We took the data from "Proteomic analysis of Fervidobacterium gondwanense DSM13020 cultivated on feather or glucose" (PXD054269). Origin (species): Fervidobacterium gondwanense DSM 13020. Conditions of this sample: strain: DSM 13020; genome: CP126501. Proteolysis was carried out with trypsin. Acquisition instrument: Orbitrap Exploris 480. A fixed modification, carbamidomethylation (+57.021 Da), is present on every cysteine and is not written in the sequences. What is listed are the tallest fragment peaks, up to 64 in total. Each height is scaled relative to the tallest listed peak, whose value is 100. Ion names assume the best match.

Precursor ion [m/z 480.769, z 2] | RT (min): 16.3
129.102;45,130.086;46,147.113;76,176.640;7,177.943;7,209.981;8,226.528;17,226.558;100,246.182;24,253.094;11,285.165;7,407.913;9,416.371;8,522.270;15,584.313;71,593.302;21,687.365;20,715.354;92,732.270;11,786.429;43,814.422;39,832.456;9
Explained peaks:
y1-H2O: 129.102
y1-NH3: 130.086
y1: 147.113
y2: 246.182
b2: 285.165
b5: 584.313
b6: 715.354
a7: 786.429
b7: 814.422
y7: 832.456
Peptide: QRVAEMVK
Certainty: 0.95
Modifications: none | Elemental formula: C40H73N13O12S | Explained intensity: 66% | Source protein: Peptide/nickel transport system substrate-binding protein (SAMN02745226_00706, A0A1M7SBG3) | Taxon: Fervidobacterium gondwanense